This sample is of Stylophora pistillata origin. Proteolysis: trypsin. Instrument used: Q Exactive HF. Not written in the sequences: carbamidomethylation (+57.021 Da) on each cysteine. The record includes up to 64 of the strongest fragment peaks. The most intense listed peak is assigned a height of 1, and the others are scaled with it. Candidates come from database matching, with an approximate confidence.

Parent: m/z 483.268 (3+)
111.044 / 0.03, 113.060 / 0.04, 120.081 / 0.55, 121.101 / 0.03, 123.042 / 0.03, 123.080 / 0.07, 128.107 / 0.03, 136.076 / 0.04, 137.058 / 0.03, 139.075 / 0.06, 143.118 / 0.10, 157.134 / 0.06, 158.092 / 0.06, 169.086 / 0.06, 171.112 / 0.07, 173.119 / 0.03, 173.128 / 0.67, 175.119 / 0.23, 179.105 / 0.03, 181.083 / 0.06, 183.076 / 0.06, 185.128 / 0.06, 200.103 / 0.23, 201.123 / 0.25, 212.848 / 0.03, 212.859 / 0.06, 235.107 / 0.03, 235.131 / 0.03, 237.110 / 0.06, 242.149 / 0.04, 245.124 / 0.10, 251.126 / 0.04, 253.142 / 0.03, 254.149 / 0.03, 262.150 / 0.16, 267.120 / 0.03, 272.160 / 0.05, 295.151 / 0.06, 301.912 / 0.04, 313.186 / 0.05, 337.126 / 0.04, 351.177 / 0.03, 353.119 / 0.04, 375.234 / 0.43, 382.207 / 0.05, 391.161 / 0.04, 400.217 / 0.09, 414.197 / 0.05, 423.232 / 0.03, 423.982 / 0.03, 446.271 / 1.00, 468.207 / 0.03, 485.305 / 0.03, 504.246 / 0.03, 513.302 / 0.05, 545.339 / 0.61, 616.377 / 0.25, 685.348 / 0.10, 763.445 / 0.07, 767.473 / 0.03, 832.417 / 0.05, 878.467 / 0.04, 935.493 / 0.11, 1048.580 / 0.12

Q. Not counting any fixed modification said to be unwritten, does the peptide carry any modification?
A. No, nothing to report.

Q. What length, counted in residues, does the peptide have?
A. 14 residues.

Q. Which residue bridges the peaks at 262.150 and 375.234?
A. Observed difference: 113.084. Matching residue: leucine or isoleucine (L/I). Residue mass: 113.084.

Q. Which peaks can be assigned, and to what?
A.
mz,ion
175.119,y1 +R
262.150,y2 +S
375.234,y3 +L
446.271,y4 +A
545.339,y5 +V
616.377,y6 +A
763.445,y7 +F
878.467,y8 +D
935.493,y9 +G
1048.580,y10 +L
201.123,b2 +SI
272.160,b3 +A
400.217,b4 +Q
513.302,b5 +L
685.348,b7 +GD
832.417,b8 +F
158.092,y1-17
245.124,y2-17
254.149,b3-18
382.207,b4-18
173.128,a2
485.305,a5
143.118,int. LG-28
157.134,int. IA-28
171.112,int. LG
185.128,int. IA
200.103,int. AQ
242.149,int. QL
313.186,int. IAQ
391.161,int. GDFA
414.197,int. QLGD
120.081,immonium F

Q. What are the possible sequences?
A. SIAQLGDFAVALSR [near certain, 99%]

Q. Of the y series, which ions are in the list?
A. y1, y2, y3, y4, y5, y6, y7, y8, y9 and y10.

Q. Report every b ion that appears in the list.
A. b2, b3, b4, b5, b7 and b8.

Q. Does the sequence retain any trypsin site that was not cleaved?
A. Missed cleavages: none.

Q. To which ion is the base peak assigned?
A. mz=446.271; ion=y4; description=the last 4 residues (ALSR), charge 1+